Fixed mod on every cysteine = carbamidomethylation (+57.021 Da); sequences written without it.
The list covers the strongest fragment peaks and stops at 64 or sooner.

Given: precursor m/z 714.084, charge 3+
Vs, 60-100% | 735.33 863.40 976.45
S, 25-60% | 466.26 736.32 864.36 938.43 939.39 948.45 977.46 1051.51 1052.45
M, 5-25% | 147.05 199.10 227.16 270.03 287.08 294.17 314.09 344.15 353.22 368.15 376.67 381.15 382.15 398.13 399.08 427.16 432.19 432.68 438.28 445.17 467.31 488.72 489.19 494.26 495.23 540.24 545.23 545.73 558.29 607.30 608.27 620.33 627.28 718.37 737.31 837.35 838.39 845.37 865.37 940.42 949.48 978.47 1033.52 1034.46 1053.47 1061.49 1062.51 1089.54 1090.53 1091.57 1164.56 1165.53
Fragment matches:
ion	m/z
y1	147.05
y2	294.17
y3	381.15
y4	494.26
y5	607.30
y6	736.32
y7	837.35
y8	938.43
y9	1051.51
y10	1164.56
b3	353.22
b4	466.26
b6	620.33
b7	735.33
b7²⁺	368.15
b8	863.40
b8²⁺	432.19
b9	976.45
b9²⁺	488.72
b10	1089.54
b10²⁺	545.73
y9-H2O	1033.52
b8-H2O	845.37
a4	438.28
y3 isotope	382.15
b4 isotope	467.31
y4 isotope	495.23
y5 isotope	608.27
y6 isotope	737.31
y7 isotope	838.39
b8 isotope	864.36
b9 isotope	977.46
y9 isotope	1052.45
b10 isotope	1090.53
y10 isotope	1165.53
Best candidate: RPVLPGDQLILTTELLSFK (almost certain, 99%)
Intensity explained: 73%
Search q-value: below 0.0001
Source protein: 3-hydroxyacyl-[acyl-carrier-protein] dehydratase FabZ (fabZ, Q10ZA2)
Location: 127-145
Organism: Trichodesmium erythraeum
Order not shown by the fragments: R1-V3, P5-G6

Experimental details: Sample species: Trichodesmium erythraeum IMS101. Experimental condition: strain: IMS101. The sample was digested using trypsin. Instrument | Orbitrap Fusion. Fragment m/z values are accurate only to about 0.5.